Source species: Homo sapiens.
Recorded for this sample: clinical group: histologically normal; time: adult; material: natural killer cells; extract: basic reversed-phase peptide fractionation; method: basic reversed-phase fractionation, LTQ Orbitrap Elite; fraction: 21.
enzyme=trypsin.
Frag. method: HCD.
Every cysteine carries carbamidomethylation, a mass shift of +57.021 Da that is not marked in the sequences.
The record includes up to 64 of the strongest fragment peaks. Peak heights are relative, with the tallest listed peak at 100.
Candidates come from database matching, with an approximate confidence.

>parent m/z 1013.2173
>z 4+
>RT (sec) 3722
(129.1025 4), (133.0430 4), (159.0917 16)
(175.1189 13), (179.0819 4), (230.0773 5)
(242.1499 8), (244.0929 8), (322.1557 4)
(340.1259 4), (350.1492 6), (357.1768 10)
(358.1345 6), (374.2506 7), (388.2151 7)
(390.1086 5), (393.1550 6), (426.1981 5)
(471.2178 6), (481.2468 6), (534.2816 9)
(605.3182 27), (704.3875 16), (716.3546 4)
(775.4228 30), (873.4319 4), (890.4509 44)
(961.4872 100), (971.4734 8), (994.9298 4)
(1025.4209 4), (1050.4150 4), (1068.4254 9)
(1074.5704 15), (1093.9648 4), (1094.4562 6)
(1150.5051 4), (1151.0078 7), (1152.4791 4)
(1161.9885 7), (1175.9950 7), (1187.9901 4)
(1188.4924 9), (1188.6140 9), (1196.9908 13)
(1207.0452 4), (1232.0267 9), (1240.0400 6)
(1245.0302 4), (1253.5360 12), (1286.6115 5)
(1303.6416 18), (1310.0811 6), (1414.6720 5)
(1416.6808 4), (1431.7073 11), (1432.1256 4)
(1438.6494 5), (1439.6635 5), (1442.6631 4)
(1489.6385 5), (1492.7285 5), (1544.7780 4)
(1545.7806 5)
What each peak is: 961.4872 = y9, 890.4509 = y8, 775.4228 = y7, 605.3182 = y5, 1303.6416 = y12, 159.0917 = imm. W, 704.3875 = y6, 1074.5704 = y10, 175.1189 = y1, 1196.9908 = b21^2+, 1253.5360 = b22^2+, 1431.7073 = y13, 357.1768 = int. LQD, 1188.6140 = y11, 1068.4254 = b8, 534.2816 = y4, 1188.4924 = b21-NH3^2+, 242.1499 = int. LQ, 244.0929 = int. QD, 374.2506 = y3, 388.2151 = y7^2+, 358.1345 = int. QDN, 481.2468 = y9^2+, 393.1550 = b2, 471.2178 = int. LQDN, 1310.0811 = b23^2+, 230.0773 = int. ND, 1414.6720 = y26^2+, 390.1086 = int. CND, 1545.7806 = y14 isotope, 1286.6115 = y12-NH3, 1245.0302 = b22-NH3^2+, 179.0819 = a1, 1544.7780 = y14, 716.3546 = y13^2+, 1187.9901 = b21-H2O^2+, 873.4319 = y8-NH3, 1152.4791 = b20-H2O^2+, 1050.4150 = b8-H2O, 133.0430 = imm. C(cam)
Possible sequences:
1) [+43.0058]-YWCNDGKTPGAVNACHLSCSALLQDNIADAVACAKR, probable
Theoretical neutral mass: 4048.8401 Da | Error: +0.0 ppm | Share of listed intensity explained: 79% | Bonds covered: 17 of 35 | Protein: Lysozyme C (LYZ, P61626) | Residues: 81-116 | Protein's organism: Homo sapiens | Precursor neutral mass: 4048.840 Da | Stretches of unproven order: Y1-W2, C3-T8, P9-G10, A11-A21, A34-K35